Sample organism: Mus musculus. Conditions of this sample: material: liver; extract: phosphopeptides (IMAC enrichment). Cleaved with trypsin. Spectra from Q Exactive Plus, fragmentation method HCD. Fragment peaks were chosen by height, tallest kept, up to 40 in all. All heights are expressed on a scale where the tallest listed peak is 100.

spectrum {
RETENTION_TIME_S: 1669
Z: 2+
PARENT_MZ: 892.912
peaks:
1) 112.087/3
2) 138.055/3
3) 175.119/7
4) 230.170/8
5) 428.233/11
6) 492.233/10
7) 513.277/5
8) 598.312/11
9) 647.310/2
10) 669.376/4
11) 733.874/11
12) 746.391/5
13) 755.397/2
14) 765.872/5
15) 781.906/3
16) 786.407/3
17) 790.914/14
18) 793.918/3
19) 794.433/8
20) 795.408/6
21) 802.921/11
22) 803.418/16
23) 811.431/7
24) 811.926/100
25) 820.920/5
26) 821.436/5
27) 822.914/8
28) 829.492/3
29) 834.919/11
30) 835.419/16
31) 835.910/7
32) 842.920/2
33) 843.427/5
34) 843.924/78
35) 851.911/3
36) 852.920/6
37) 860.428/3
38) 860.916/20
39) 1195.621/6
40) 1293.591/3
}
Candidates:
  (+229.16)-M(+15.99)DSIAGS(+79.97)ERPGPSR (tentative, 55%)
  (+229.16)-M(+15.99)DS(+79.97)IAGSERPGPSR (doubtful, 35%)
The site of the modification is ambiguous.
Species: Mus musculus | Measured neutral mass: 1783.809 Da
Matched peaks, taking the likeliest candidate:
- 843.924: precursor-H3PO4^2
- 860.916: precursor-CH4SO^2
- 428.233: b2-CH4SO
- 598.312: y12-H3PO4^2
- 492.233: b2
- 230.170: intact tag
- 175.119: y1
- 1195.621: y12-H3PO4
- 513.277: y5
- 669.376: y6
- 1293.591: y12
- 112.087: Imm-R-NH3
- 647.310: y12^2